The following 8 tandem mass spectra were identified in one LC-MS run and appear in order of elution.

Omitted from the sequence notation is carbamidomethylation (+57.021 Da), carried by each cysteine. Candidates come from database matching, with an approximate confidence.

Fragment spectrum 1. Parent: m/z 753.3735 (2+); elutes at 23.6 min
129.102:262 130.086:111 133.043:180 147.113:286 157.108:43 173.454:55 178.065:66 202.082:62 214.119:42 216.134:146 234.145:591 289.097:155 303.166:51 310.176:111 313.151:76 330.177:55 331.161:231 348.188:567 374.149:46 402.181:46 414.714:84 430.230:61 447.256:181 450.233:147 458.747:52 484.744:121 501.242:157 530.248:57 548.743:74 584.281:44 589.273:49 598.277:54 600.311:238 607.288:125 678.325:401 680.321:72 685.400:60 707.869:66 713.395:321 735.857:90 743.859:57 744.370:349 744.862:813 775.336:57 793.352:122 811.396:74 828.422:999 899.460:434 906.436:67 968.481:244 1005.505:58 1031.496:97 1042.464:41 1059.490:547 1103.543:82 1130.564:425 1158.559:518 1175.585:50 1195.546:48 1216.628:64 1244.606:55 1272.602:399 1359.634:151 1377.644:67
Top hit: RSQEVLDACVNSK, probability 0.99
Chemical formula: C60H104N20O23S
Calculated monoisotopic mass: 1504.7304 Da
Matched intensity: 85%
Protein: Fumarate hydratase / tartrate dehydratase class I, beta subunit (SMUL_1679, A0AA86ALL9)
Residues: 108-120
Observed mass: 1504.732 Da
Marked peaks:
m/z 129.102: y1-H2O
m/z 130.086: y1-NH3
m/z 133.043: imm. C(cam)
m/z 147.113: y1
m/z 202.082: internal-NS
m/z 214.119: internal-VN
m/z 216.134: y2-H2O
m/z 234.145: y2
m/z 330.177: y3-H2O
m/z 331.161: y3-NH3
m/z 348.188: y3
m/z 374.149: internal-CVN
m/z 414.714: b7²⁺
m/z 430.230: y4-NH3
m/z 447.256: y4
m/z 450.233: b8²⁺
m/z 501.242: b4
m/z 530.248: b9²⁺
m/z 589.273: y5-H2O
m/z 600.311: b5
m/z 607.288: y5
m/z 678.325: y6
m/z 680.321: b12²⁺
m/z 685.400: a6
m/z 713.395: b6
m/z 744.370: prec-H2O²⁺
m/z 744.862: prec-NH3²⁺
m/z 775.336: y7-H2O
m/z 793.352: y7
m/z 811.396: b7-NH3
m/z 828.422: b7
m/z 899.460: b8
m/z 906.436: y8
m/z 1005.505: y9
m/z 1031.496: a9
m/z 1042.464: b9-NH3
m/z 1059.490: b9
m/z 1130.564: a10
m/z 1158.559: b10
m/z 1244.606: y11-H2O
m/z 1272.602: b11
m/z 1359.634: b12

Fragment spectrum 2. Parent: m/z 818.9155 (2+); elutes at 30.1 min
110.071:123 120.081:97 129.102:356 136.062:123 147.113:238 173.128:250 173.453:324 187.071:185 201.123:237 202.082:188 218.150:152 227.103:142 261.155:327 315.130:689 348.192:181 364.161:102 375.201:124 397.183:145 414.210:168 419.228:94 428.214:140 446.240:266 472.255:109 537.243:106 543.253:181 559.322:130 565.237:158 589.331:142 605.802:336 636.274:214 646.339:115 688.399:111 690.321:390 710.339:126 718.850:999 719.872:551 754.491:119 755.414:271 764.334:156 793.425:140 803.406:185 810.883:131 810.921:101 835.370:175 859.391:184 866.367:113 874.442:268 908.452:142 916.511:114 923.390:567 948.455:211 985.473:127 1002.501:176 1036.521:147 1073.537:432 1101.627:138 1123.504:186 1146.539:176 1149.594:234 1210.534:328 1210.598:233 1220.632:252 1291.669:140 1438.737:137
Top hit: GADYEGKEVVGSNIAK, probability 0.90
Chemical formula: C70H113N19O26
Calculated monoisotopic mass: 1635.8104 Da
Matched intensity: 12%
Protein: Bifunctional protein HldE (hldE, A0AA86DYX6)
Residues: 434-449
Observed mass: 1635.816 Da
Marked peaks:
m/z 129.102: y1-H2O
m/z 147.113: y1
m/z 201.123: y2-NH3
m/z 218.150: y2
m/z 589.331: y6
m/z 688.399: y7
m/z 710.339: b14²⁺
m/z 916.511: y9
m/z 1101.627: y11
Likely interfering peptide: GEQISSIGSQEM[Oxidation]NNK, charge 2, m/z 819.38; its peaks: b2 187.071, y2 261.155, b3 315.130, y3 375.201, b4 428.214, y7 866.367, y8 923.390, y10 1123.504, y11 1210.534

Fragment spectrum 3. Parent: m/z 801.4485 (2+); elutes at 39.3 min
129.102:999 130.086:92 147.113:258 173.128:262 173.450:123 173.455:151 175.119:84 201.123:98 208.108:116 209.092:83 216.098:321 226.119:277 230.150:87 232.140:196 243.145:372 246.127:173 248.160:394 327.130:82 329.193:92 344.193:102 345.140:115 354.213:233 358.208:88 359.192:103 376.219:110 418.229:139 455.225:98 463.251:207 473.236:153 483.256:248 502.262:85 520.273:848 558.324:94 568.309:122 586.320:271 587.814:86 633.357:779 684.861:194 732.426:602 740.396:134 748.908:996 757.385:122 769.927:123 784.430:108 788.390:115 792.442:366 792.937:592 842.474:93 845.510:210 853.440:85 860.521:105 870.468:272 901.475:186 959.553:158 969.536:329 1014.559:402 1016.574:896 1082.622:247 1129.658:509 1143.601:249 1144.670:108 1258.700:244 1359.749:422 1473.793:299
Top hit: KNTELGNIVLGSQTK, probability 0.99
Chemical formula: C68H120N20O24
Calculated monoisotopic mass: 1600.8784 Da
Matched intensity: 71%
Protein: RND family multidrug efflux pump (SMUL_1711, A0AA86ALN5)
Residues: 137-151
Observed mass: 1600.882 Da
Marked peaks:
m/z 129.102: y1-H2O
m/z 130.086: y1-NH3
m/z 147.113: y1
m/z 216.098: internal-NT
m/z 226.119: b2-NH3
m/z 230.150: y2-H2O
m/z 243.145: b2
m/z 248.160: y2
m/z 327.130: internal-NTE-H2O
m/z 344.193: b3
m/z 345.140: internal-NTE
m/z 358.208: y3-H2O
m/z 359.192: y3-NH3
m/z 376.219: y3
m/z 455.225: b4-H2O
m/z 463.251: y4
m/z 473.236: b4
m/z 502.262: y5-H2O
m/z 520.273: y5
m/z 558.324: a5
m/z 568.309: b5-H2O
m/z 586.320: b5
m/z 633.357: y6
m/z 732.426: y7
m/z 757.385: b7
m/z 792.442: prec-H2O²⁺
m/z 792.937: prec-NH3²⁺
m/z 842.474: a8
m/z 845.510: y8
m/z 853.440: b8-NH3
m/z 870.468: b8
m/z 959.553: y9
m/z 969.536: b9
m/z 1016.574: y10
m/z 1082.622: b10
m/z 1129.658: y11
m/z 1258.700: y12
m/z 1359.749: y13
m/z 1473.793: y14

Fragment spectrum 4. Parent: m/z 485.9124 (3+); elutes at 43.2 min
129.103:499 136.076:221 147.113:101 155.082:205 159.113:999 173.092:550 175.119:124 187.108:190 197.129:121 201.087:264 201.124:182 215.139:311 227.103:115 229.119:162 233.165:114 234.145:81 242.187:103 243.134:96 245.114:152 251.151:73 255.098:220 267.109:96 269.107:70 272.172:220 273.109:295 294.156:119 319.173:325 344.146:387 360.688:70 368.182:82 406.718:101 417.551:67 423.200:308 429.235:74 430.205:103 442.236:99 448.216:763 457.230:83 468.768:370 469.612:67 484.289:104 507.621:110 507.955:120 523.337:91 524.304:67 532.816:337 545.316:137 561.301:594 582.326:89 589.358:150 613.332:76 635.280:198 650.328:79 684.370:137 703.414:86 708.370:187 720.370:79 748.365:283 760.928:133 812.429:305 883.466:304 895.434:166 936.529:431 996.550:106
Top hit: GVHEPDIFIESGR, probability 0.99
Chemical formula: C64H98N18O21
Calculated monoisotopic mass: 1454.7154 Da
Matched intensity: 30%
Protein: Arginine decarboxylase (speA, A0AA86AM01)
Residues: 310-322
Observed mass: 1454.715 Da
Marked peaks:
m/z 129.103: a2
m/z 175.119: y1
m/z 294.156: b3
m/z 319.173: y3
m/z 423.200: b4
m/z 430.205: y4-H2O
m/z 448.216: y4
m/z 561.301: y5
m/z 635.280: b6
m/z 650.328: y11²⁺
m/z 708.370: y6
m/z 720.370: a7
m/z 748.365: b7
m/z 895.434: b8

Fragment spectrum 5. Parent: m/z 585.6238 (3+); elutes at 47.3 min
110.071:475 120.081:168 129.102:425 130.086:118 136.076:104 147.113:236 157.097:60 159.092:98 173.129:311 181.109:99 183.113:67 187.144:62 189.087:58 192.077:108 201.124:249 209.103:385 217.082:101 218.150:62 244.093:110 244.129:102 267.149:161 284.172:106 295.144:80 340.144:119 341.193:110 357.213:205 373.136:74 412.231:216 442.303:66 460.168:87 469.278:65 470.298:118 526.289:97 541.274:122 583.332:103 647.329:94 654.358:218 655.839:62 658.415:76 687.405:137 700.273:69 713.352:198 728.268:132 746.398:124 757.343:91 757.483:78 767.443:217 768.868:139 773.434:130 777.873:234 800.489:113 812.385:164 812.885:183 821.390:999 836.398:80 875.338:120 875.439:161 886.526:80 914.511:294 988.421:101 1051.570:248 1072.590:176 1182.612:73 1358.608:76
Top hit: ISEDQMHFILEAGHK, probability 0.99
Chemical formula: C77H119N21O24S
Calculated monoisotopic mass: 1753.8458 Da
Matched intensity: 64%
Protein: NAD(P)H nitroreductase (SMUL_1364, A0AA86DZB4)
Residues: 24-38
Observed mass: 1753.850 Da
Marked peaks:
m/z 110.071: imm. H
m/z 120.081: imm. F
m/z 129.102: y1-H2O
m/z 130.086: y1-NH3
m/z 147.113: y1
m/z 173.129: a2
m/z 183.113: b2-H2O
m/z 189.087: internal-SE-CO
m/z 201.124: b2
m/z 217.082: internal-SE
m/z 244.093: internal-DQ
m/z 284.172: y2
m/z 341.193: y3
m/z 373.136: internal-EDQ
m/z 412.231: y4
m/z 460.168: internal-SEDQ
m/z 526.289: y9²⁺
m/z 541.274: y5
m/z 647.329: y11-NH3²⁺
m/z 654.358: y6
m/z 655.839: y11²⁺
m/z 713.352: y12²⁺
m/z 767.443: y7
m/z 768.868: y13-H2O²⁺
m/z 777.873: y13²⁺
m/z 812.385: y14-H2O²⁺
m/z 812.885: y14-H2O²⁺ M+1
m/z 821.390: y14²⁺
m/z 914.511: y8
m/z 988.421: b8
m/z 1051.570: y9
m/z 1182.612: y10

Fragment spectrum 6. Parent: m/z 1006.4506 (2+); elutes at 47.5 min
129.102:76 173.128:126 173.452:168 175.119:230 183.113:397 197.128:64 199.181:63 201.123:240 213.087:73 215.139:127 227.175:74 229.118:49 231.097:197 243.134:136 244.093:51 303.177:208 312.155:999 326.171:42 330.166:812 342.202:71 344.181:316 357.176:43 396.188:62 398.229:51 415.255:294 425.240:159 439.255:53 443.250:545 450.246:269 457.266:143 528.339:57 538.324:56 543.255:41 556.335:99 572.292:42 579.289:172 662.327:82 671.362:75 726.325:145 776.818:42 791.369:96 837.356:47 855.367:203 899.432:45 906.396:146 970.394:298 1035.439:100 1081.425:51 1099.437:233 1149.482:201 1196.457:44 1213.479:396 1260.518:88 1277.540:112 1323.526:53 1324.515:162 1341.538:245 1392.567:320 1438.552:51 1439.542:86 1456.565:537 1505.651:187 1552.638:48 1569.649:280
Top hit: VTEILDQNEDEM[Oxidation]EFQR, probability 0.99
Chemical formula: C83H130N22O34S
Calculated monoisotopic mass: 2010.8841 Da
Matched intensity: 93%
Protein: DUF507 domain-containing protein (SMUL_2660, A0AA86AQK5)
Residues: 56-71
Observed mass: 2010.887 Da
Marked peaks:
m/z 173.128: a2
m/z 175.119: y1
m/z 183.113: b2-H2O
m/z 199.181: internal-IL-CO
m/z 201.123: b2
m/z 213.087: internal-TE-H2O
m/z 215.139: internal-EI-CO
m/z 227.175: internal-IL
m/z 229.118: internal-LD
m/z 231.097: internal-TE
m/z 243.134: internal-EI
m/z 244.093: internal-DQ
m/z 303.177: y2
m/z 312.155: b3-H2O
m/z 326.171: internal-TEI-H2O
m/z 330.166: b3
m/z 342.202: internal-ILD
m/z 344.181: internal-TEI
m/z 357.176: internal-LDQ
m/z 415.255: a4
m/z 425.240: b4-H2O
m/z 443.250: b4
m/z 450.246: y3
m/z 457.266: internal-TEIL
m/z 528.339: a5
m/z 538.324: b5-H2O
m/z 556.335: b5
m/z 579.289: y4
m/z 662.327: y5-CH4SO
m/z 671.362: b6
m/z 726.325: y5
m/z 776.818: y12-NH3²⁺
m/z 791.369: y6-CH4SO
m/z 837.356: y6-H2O
m/z 855.367: y6
m/z 906.396: y14²⁺
m/z 970.394: y7
m/z 1035.439: y8-CH4SO
m/z 1081.425: y8-H2O
m/z 1099.437: y8
m/z 1149.482: y9-CH4SO
m/z 1196.457: y9-NH3
m/z 1213.479: y9
m/z 1277.540: y10-CH4SO
m/z 1323.526: y10-H2O
m/z 1324.515: y10-NH3
m/z 1341.538: y10
m/z 1392.567: y11-CH4SO
m/z 1438.552: y11-H2O
m/z 1439.542: y11-NH3
m/z 1456.565: y11
m/z 1505.651: y12-CH4SO
m/z 1569.649: y12

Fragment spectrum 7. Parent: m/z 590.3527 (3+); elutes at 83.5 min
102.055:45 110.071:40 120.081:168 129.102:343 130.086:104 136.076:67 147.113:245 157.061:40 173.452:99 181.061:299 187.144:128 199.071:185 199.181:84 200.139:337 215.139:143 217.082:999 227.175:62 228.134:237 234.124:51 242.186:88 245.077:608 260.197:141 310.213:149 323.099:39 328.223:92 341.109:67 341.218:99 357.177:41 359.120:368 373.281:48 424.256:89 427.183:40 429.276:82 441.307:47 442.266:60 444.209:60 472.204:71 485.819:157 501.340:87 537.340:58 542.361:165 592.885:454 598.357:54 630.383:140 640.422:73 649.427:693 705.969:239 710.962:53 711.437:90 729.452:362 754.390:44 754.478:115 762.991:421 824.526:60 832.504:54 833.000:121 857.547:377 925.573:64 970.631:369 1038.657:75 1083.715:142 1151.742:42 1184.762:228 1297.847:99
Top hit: DENILTILKVEQLLK, probability 0.99
Chemical formula: C80H141N19O25
Calculated monoisotopic mass: 1768.0346 Da
Matched intensity: 84%
Protein: Chemotaxis protein CheW (cheW1, A0AA86AJH4)
Residues: 147-161
Observed mass: 1768.036 Da
Marked peaks:
m/z 102.055: imm. E
m/z 129.102: y1-H2O
m/z 130.086: y1-NH3
m/z 147.113: y1
m/z 187.144: y3²⁺
m/z 199.181: internal-IL-CO
m/z 200.139: internal-NI-CO
m/z 215.139: internal-LT
m/z 217.082: a2
m/z 227.175: internal-IL
m/z 228.134: internal-NI
m/z 242.186: y2-H2O
m/z 245.077: b2
m/z 260.197: y2
m/z 310.213: internal-ILT-H2O
m/z 328.223: internal-ILT
m/z 341.109: b3-H2O
m/z 341.218: internal-NIL
m/z 357.177: internal-ENI
m/z 359.120: b3
m/z 373.281: y3
m/z 429.276: y7²⁺
m/z 441.307: internal-ILTI
m/z 442.266: internal-NILT
m/z 444.209: a4
m/z 472.204: b4
m/z 485.819: y8²⁺
m/z 501.340: y4
m/z 542.361: y9²⁺
m/z 592.885: y10²⁺
m/z 630.383: y5
m/z 640.422: y11-H2O²⁺
m/z 649.427: y11²⁺
m/z 705.969: y12²⁺
m/z 711.437: y6-H2O
m/z 729.452: y6
m/z 754.478: y13-NH3²⁺
m/z 762.991: y13²⁺
m/z 857.547: y7
m/z 970.631: y8
m/z 1083.715: y9
m/z 1184.762: y10
m/z 1297.847: y11

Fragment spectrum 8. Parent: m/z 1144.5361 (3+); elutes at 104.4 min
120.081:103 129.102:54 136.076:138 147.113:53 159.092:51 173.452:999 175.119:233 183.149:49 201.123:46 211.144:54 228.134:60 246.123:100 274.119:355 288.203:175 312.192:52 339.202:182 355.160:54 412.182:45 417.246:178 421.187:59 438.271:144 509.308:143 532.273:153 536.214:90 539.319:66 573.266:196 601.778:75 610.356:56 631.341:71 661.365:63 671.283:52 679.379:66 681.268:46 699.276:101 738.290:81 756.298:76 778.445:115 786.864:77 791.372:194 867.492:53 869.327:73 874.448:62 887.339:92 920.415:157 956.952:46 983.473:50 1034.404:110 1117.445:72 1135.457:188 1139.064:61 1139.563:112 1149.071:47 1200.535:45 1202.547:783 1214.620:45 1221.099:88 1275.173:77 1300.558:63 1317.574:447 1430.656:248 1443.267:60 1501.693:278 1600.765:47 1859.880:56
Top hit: SWFDYGMFTPIQVASTVALDGPQECVDEIR, probability 0.99
Chemical formula: C153H227N37O49S2
Calculated monoisotopic mass: 3430.5850 Da
Matched intensity: 73%
Protein: Aspartate aminotransferase (SMUL_0229, A0AA86AIW2)
Residues: 275-304
Observed mass: 3430.586 Da
Marked peaks:
m/z 120.081: imm. F
m/z 136.076: imm. Y
m/z 159.092: imm. W
m/z 175.119: y1
m/z 183.149: internal-PI-CO
m/z 201.123: internal-TV
m/z 211.144: internal-PI
m/z 228.134: internal-QV
m/z 246.123: a2
m/z 274.119: b2
m/z 288.203: y2
m/z 312.192: internal-TPI
m/z 339.202: internal-PIQ
m/z 355.160: internal-PQE
m/z 412.182: internal-GPQE
m/z 417.246: y3
m/z 421.187: b3
m/z 438.271: internal-PIQV
m/z 509.308: internal-PIQVA
m/z 532.273: y4
m/z 536.214: b4
m/z 573.266: y9²⁺
m/z 601.778: y10²⁺
m/z 631.341: y5
m/z 671.283: a5
m/z 681.268: b5-H2O
m/z 699.276: b5
m/z 738.290: b6-H2O
m/z 756.298: b6
m/z 791.372: y6
m/z 869.327: b7-H2O
m/z 887.339: b7
m/z 920.415: y7
m/z 1034.404: b8
m/z 1117.445: b9-H2O
m/z 1135.457: b9
m/z 1149.071: y21²⁺
m/z 1202.547: y10
m/z 1300.558: y11-NH3
m/z 1317.574: y11
m/z 1430.656: y12
m/z 1501.693: y13
m/z 1600.765: y14
m/z 1859.880: y17

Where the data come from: Species listed for the study: Sulfurospirillum multivorans and Sulfurospirillum cavolei NBRC 109482. The sample: material: cells; extract: crude extract, short SDS gel cleanup. Digestion of the proteins employed trypsin. Instrument = Orbitrap Fusion; fragmentation = HCD.